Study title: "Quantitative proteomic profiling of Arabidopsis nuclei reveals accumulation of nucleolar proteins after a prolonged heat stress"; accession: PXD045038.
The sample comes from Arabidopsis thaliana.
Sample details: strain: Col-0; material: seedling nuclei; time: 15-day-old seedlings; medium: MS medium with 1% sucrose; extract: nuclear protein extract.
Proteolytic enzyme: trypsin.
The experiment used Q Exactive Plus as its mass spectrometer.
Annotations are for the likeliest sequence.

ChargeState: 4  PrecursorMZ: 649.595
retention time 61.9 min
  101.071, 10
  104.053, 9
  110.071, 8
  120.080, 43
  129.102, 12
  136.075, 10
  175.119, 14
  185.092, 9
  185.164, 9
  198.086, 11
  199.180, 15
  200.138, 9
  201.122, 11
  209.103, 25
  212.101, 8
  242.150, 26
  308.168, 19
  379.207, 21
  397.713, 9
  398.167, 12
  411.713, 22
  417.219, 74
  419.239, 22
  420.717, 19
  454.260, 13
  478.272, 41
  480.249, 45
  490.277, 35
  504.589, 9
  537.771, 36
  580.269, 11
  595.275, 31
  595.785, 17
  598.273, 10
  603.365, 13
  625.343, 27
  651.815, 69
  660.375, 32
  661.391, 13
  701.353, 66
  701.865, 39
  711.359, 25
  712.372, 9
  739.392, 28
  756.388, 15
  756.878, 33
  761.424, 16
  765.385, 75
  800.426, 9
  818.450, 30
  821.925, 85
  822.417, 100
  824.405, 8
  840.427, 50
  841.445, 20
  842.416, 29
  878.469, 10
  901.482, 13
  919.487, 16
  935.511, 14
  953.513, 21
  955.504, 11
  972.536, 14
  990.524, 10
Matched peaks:
ion	m/z
y1 +R	175.119
y4 +GQG	417.219
y9++	480.249
y10++ +D	537.771
y11++ +D	595.275
y12++ +L	651.815
y13++ +V	701.353
y14++ +Q	765.385
y15++ +L	821.925
y16++ +L	878.469
b2 +AH	209.103
b3 +V	308.168
b4 +A	379.207
b5 +V	478.272
b6 +F	625.343
b7 +N	739.392
b8 +T	840.427
b8++	420.717
b9 +L	953.513
b14++	761.424
y14-H2O++	756.388
y14-NH3++	756.878
b8-H2O	822.417
b8-H2O++	411.713
b9-H2O	935.511
internal LQ	242.150
Imm-Q	101.071
Imm-H	110.071
Imm-F	120.080
Call: AHVAVFNTLLQVLDDGRLTDGQGR 0.99
Mods: none | Molecular formula: C112H183N35O36 | Matched intensity: 66% | Backbone bonds with an ion: 16 of 23 | Neutral mass: 2594.351 Da